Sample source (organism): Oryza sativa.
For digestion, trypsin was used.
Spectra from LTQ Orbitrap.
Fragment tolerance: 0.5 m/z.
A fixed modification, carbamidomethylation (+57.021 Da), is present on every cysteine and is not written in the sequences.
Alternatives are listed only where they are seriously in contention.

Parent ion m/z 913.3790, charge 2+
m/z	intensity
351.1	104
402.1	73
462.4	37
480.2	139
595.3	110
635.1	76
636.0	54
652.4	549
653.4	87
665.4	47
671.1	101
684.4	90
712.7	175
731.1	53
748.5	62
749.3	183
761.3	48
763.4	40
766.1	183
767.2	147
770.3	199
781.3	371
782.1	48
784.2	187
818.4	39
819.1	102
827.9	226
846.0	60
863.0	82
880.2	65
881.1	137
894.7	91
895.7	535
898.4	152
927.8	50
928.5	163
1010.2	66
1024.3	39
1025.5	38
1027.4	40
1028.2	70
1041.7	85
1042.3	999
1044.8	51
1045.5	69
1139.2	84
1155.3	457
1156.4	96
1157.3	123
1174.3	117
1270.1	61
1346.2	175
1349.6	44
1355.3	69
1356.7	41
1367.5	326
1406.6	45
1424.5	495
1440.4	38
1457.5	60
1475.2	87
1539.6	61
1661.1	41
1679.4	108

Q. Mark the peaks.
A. 351.1 y3+, 402.1 b4+, 462.4 y4-H2O+, 480.2 y4+, 595.3 y5+, 635.1 y6-NH3+, 652.4 y6+, 653.4 y6+ iso1, 671.1 b7+, 684.4 y12++, 712.7 y13++, 761.3 y14-H2O++, 763.4 y7-H2O+, 766.1 b8-H2O+, 770.3 y14++, 781.3 y7+, 782.1 y7+ iso1, 784.2 b8+, 827.9 y15++, 880.2 b9-H2O+, 881.1 b9-NH3+, 898.4 b9+, 928.5 y8+, 1024.3 y9-H2O+, 1027.4 b10-H2O+, 1028.2 b10-NH3+, 1042.3 y9+, 1045.5 b10+, 1155.3 y10+, 1157.3 b11-NH3+, 1174.3 b11+, 1349.6 y12-H2O+, 1367.5 y12+, 1406.6 y13-H2O+, 1424.5 y13+, 1457.5 b14-H2O+, 1539.6 y14+, 1679.4 b16+

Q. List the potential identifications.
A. GNDDGPDLNFEGDEGFK, 99%

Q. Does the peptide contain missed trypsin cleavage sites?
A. There are none.

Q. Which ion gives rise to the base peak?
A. That's y9+ at m/z 1042.3, in other words the last 9 residues (NFEGDEGFK), charge 1+.

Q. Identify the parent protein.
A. EBNA1-binding protein homolog Ebp2p (P0571D04.124, A3BJP0), residues 203 to 219.